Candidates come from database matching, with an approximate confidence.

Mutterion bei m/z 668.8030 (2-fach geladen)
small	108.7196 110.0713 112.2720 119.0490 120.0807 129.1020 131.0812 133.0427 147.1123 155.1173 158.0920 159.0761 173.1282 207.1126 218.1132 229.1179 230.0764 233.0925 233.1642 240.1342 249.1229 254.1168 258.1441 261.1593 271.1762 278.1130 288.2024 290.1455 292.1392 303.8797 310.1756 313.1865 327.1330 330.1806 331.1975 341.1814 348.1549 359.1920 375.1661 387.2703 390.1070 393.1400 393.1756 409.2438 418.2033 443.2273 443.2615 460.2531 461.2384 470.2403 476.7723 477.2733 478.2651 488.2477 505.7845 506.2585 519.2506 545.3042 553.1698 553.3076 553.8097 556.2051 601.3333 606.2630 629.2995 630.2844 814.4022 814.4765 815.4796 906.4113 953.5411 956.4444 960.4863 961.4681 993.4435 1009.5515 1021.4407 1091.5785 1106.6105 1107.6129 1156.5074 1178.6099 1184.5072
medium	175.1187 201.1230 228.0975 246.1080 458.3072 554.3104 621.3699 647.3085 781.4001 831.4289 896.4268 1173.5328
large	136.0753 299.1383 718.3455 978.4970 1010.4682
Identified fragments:
mz,ion
133.04,immonium C(cam)
136.08,immonium Y
158.09,y1-NH3
175.12,y1
230.08,internal-ND
271.18,y2-NH3
278.11,internal-YN
288.20,y2
299.14,a2
327.13,b2
387.27,y3
390.11,internal-NDC(cam)
393.14,internal-YND
458.31,y4
553.17,internal-YNDC(cam)
556.21,b4
621.37,y5
781.40,y6
896.43,y7
993.44,y8-NH3
1010.47,y8
1156.51,y9-NH3
1173.53,y9
Plausible peptides: {"YYNDC(cam)YAVLR": "99%"}
PTMs: carbamidomethylation on C5
Monoisotopic mass: 1335.5918 Da
Precursor error: -0.2 ppm
Explained intensity: 44%
Backbone bonds with an ion: 9 of 9
From protein: PRKCA-binding protein (PICK1, Q9NRD5)
Location: 344-353
Neutral mass: 1335.591 Da
Probably mixed in: TGSIFLAQTQDR, 2+, precursor 668.85. Ions: b2 159.08, b3 246.11, y2 290.15, b4 359.19, y3 418.20, b5 506.26, y4 519.25, y5 647.31, y6 718.35, y7 831.43, y8 978.50, y9 1091.58, y10 1178.61

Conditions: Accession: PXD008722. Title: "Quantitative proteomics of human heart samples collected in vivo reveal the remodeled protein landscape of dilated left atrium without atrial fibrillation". This one is from Homo sapiens. Sample details: material: right atrium biopsy; clinical group: mitral valve regurgitation; fraction: 2. Proteins were subjected to digestion with trypsin. Instrument used: Q Exactive. Fragmentation used: HCD.